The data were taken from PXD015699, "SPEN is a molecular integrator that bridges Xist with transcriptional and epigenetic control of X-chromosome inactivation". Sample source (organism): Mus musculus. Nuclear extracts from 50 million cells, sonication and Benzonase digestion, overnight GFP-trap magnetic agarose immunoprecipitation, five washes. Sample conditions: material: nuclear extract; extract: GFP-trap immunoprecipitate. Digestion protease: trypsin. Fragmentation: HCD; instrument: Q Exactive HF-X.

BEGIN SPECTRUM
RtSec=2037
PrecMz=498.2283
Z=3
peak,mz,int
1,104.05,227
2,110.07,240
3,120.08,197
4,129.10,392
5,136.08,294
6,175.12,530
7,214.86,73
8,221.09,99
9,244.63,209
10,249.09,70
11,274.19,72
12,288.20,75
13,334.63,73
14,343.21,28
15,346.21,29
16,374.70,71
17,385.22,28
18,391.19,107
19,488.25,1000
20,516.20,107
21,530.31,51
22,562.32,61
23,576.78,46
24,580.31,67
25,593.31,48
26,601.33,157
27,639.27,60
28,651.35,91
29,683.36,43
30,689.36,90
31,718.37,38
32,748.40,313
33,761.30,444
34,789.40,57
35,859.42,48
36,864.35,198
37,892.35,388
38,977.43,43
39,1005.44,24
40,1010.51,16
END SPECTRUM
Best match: REDDTSGMLPTDR
Match probability: 99%
Close rivals: none
Theoretical neutral mass: 1491.6624 Da | Precursor mass error: +0.5 ppm | Backbone bonds with an ion: 7 of 12 | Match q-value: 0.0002
Peaks accounted for:
* 104.05 = immonium M
* 175.12 = y1
* 244.63 = y4(2+)
* 391.19 = y3
* 488.25 = y4
* 516.20 = b4
* 601.33 = y5
* 761.30 = b7
* 789.40 = y7
* 864.35 = a8
* 892.35 = b8
* 977.43 = a9
* 1005.44 = b9